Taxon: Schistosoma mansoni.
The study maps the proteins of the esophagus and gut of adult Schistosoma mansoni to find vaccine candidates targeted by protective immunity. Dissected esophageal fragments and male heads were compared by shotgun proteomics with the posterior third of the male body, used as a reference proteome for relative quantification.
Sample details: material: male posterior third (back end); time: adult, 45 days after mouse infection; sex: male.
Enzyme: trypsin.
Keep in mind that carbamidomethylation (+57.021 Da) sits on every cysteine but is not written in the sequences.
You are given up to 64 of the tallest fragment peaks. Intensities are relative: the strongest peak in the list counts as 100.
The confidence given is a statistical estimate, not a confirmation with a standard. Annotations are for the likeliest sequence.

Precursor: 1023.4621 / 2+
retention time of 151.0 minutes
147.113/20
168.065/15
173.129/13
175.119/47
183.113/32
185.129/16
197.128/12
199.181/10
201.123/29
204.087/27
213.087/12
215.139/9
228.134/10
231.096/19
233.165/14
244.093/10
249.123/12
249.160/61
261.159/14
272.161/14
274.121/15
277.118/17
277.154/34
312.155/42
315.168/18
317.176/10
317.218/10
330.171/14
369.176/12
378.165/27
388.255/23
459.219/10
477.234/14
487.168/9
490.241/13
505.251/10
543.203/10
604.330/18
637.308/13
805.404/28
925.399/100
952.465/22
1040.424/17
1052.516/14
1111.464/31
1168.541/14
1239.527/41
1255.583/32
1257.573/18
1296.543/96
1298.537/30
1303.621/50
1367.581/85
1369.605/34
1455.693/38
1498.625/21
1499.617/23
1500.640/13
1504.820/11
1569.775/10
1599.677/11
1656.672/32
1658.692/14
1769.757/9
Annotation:
y1 +R: 175.119
y3 +WE: 490.241
y4 +F: 637.308
y6 +CQ: 925.399
y7 +D: 1040.424
y8 +A: 1111.464
y10 +GA: 1239.527
y11 +G: 1296.543
y12 +A: 1367.581
y13 +M: 1498.625
y14 +T: 1599.677
b2 +YL: 277.154
a2: 249.160
int LGT: 272.161
y13 iso1: 1499.617
First choice: YLLGTMAGGAADCQFWER, 99%
Formula: C90H132N24O27S2; Calculated mass: 2044.9135 Da; Precursor error: -1.9 ppm; Intensity explained: 40%; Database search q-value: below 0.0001; From protein: Proteasome subunit beta (A0A5K4F079); Order not fixed by the main ion series: Y1-L2, L3-G4, G9-A10, C13-Q14, W16-E17